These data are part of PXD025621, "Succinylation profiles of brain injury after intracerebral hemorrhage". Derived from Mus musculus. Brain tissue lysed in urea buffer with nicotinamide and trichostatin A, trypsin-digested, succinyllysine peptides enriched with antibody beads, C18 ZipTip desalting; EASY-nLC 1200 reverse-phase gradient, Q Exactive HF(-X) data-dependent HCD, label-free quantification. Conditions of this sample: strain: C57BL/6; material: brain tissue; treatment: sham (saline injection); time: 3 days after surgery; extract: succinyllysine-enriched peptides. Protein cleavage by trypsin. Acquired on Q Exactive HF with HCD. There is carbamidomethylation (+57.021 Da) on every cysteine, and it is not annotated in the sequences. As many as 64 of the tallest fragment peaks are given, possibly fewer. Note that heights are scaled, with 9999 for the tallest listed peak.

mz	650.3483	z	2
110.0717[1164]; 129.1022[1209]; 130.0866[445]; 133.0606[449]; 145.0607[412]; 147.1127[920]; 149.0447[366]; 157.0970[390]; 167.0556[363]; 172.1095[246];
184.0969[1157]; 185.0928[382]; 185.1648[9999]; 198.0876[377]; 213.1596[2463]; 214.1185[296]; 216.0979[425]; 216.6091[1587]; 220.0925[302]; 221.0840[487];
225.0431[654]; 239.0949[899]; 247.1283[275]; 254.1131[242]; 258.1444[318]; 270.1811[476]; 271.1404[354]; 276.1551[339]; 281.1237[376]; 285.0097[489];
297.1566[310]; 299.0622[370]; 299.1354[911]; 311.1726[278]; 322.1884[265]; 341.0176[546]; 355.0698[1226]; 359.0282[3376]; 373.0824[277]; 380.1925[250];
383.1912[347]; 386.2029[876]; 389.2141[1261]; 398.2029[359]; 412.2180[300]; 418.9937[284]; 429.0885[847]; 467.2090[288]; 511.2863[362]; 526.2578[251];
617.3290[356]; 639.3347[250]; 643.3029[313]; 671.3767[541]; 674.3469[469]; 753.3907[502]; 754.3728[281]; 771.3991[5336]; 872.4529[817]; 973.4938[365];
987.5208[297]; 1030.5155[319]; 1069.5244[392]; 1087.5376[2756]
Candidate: LVGGTTPGK(succ)GGQK
Estimated confidence: almost certain, 99%
Mods: succinylation on K9; Calculated monoisotopic mass: 1298.6830 Da; Intensity explained: 58%; Cleavages seen: 9 of 12; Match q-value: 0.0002; Protein match: Succinate--CoA ligase [ADP/GDP-forming] subunit alpha, mitochondrial (Suclg1, Q9WUM5); Residues: 82-94; Measured neutral mass: 1298.682 Da; Residues whose order the peaks leave open: L1-V2, G10-Q12
Fragment assignments:
129.1022: y(1)-H2O
130.0866: y(1)-NH3
147.1127: y(1)
157.0970: int(VG)
185.1648: a(2)
198.0876: int(GGT-H2O)
213.1596: b(2)
214.1185: int(VGG)
216.0979: int(GGT)
258.1444: y(2)-NH3
270.1811: b(3)
383.1912: int(PGK(succ))
386.2029: y(7)++
389.2141: y(4)
511.2863: b(6)-H2O
617.3290: y(5)
674.3469: y(6)
754.3728: y(7)-NH3
771.3991: y(7)
872.4529: y(8)
973.4938: y(9)
1030.5155: y(10)
1069.5244: y(11)-H2O
1087.5376: y(11)